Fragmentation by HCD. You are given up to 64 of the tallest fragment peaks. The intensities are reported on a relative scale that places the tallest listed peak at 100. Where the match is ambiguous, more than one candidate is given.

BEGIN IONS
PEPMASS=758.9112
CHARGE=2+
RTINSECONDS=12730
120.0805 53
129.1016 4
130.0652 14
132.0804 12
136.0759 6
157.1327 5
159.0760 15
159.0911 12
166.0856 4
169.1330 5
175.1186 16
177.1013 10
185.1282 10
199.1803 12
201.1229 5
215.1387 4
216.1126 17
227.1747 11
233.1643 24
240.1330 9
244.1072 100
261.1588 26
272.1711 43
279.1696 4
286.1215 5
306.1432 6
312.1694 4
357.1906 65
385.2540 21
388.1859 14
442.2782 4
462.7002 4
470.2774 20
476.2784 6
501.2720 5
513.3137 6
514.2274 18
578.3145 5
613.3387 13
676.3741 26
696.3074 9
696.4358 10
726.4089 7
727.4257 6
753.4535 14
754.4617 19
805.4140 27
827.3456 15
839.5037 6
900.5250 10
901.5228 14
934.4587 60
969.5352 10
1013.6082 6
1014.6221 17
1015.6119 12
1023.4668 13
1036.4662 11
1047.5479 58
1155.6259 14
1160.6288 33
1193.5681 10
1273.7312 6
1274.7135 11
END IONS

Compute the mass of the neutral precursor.
1515.808 Da. Working: subtract the proton mass 1.00728 from the m/z, then multiply by 2.

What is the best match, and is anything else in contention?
{"GWLLLEEYQLPR": "99%"}

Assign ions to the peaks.
136.0759 is immonium Y; 159.0911 is immonium W; 175.1186 is y1; 199.1803 is int(LL-CO); 216.1126 is a2; 227.1747 is int(LL); 244.1072 is b2; 272.1711 is y2; 357.1906 is b3; 385.2540 is y3; 442.2782 is a4; 470.2774 is b4; 513.3137 is y4; 676.3741 is y5; 805.4140 is y6; 934.4587 is y7; 1047.5479 is y8; 1160.6288 is y9

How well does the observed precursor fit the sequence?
-0.5 ppm, based on a calculated m/z of 758.9116.

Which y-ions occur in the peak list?
y1, y2, y3, y4, y5, y6, y7, y8 and y9.

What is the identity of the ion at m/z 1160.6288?
Peak m/z 1160.6288 -> y9: the last 9 residues (LLEEYQLPR), charge 1+.